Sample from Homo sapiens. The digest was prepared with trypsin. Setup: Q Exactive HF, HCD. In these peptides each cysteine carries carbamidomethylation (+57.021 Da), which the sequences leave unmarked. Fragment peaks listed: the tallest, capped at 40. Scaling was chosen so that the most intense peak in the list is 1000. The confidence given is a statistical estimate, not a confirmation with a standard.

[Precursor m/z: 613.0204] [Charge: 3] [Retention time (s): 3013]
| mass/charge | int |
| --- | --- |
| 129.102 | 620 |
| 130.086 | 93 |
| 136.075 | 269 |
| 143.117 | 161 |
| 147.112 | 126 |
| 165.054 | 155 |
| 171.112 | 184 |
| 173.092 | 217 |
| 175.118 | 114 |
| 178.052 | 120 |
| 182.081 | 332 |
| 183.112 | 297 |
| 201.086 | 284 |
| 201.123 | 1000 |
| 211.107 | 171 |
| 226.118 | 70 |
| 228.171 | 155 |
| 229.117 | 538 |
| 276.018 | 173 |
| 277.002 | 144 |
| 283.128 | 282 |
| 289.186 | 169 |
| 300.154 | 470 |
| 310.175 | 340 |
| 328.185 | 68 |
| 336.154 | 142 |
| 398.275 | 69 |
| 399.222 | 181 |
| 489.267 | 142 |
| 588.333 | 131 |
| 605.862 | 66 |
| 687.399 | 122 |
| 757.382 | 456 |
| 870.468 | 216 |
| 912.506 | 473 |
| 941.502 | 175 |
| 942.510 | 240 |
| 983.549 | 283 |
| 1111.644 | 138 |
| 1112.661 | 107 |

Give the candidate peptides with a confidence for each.
EVVAEVVKAPQVVAEAAK
Estimated probability: 0.99

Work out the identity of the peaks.
129.102	y1-18
130.086	y1-17
143.117	VA-28 internal
147.112	y1
171.112	VA internal
173.092	AE-28 internal
201.086	AE internal
201.123	a2
211.107	b2-18
226.118	PQ internal
228.171	VK internal
229.117	b2
289.186	y3
300.154	VAE internal
310.175	b3-18
328.185	b3
398.275	VVKA internal
399.222	b4
489.267	y5
588.333	y6
605.862	y12^2
687.399	y7
912.506	y9
983.549	y10
1111.644	y11

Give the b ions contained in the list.
b2, b3 and b4.

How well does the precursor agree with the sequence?
We calculate m/z 613.0192, so the error is +2.0 ppm.

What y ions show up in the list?
y1, y3, y5, y6, y7, y9, y10, y11 and y12.

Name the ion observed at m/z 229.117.
The peak at m/z 229.117 is the ion b2, which here means the first 2 residues (EV), charge 1+.